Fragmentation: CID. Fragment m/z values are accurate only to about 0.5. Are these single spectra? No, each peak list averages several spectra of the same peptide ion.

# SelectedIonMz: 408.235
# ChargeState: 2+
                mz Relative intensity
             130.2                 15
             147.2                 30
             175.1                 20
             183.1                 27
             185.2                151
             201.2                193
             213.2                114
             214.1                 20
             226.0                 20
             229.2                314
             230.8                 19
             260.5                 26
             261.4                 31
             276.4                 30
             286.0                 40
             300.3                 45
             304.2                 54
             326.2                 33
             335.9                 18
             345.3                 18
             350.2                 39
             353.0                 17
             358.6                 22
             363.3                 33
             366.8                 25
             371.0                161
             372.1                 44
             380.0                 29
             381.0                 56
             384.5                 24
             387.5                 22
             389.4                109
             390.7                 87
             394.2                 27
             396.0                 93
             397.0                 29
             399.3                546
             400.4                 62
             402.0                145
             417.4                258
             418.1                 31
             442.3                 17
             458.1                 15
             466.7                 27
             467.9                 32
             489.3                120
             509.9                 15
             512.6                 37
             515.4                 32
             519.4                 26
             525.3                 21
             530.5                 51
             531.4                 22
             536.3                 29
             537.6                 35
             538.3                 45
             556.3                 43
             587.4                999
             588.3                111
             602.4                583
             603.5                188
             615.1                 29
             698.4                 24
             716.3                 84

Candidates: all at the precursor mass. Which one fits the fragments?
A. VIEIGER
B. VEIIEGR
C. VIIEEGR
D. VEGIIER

D fits best. How many b and y ions does each candidate match? 7 for A, 5 for B, 6 for C and 11 for D.

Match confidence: 0.99
Peak assignments: {"201.2": "a2+", "229.2": "b2+", "304.2": "y2+", "417.4": "y3+", "587.4": "y5+", "588.3": "y5+ isotope", "698.4": "y6-H2O+"}